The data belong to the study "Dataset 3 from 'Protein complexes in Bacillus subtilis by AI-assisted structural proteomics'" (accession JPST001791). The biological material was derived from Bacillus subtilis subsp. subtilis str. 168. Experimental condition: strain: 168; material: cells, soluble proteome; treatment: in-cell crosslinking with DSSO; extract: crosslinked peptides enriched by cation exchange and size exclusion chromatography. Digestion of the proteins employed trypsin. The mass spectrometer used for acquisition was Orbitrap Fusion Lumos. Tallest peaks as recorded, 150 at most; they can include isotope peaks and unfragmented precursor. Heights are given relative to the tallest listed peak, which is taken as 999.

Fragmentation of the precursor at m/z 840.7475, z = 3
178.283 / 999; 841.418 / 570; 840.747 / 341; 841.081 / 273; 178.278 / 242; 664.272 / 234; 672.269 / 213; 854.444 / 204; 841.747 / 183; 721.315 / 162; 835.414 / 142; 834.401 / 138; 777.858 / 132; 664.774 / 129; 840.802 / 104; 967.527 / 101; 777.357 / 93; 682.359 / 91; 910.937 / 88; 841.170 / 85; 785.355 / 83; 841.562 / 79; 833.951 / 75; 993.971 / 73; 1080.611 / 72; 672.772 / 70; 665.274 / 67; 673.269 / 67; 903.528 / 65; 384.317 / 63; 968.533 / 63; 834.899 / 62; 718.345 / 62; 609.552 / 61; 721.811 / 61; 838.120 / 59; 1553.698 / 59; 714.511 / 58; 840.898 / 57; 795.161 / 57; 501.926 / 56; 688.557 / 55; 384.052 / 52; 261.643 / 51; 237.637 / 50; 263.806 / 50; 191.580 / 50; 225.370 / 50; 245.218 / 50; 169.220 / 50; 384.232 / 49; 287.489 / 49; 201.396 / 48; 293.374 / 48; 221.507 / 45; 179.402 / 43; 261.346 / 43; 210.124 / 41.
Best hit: VHEAYHTEMNDILLTAFGLAM[Oxidation]K
ID confidence: possible
Observed mass: 2519.221 Da
Assigned peaks: y(6)+ at 682.359, y(8)+ at 854.444, y(9)+ at 967.527, y(10)+ at 1080.611, b(11)++ at 664.272, b(13)+ at 1553.698, b(13)++ at 777.357, y(9)-CH4SO+ at 903.528, b(16)-H2O++ at 910.937, parent+++ at 840.747, b(11)++ 13C at 664.774, b(11)++ 13C2 at 665.274, b(13)++ 13C at 777.858, parent+++ 13C at 841.081, parent+++ 13C2 at 841.418, parent+++ 13C3 at 841.747, y(9)+ 13C at 968.533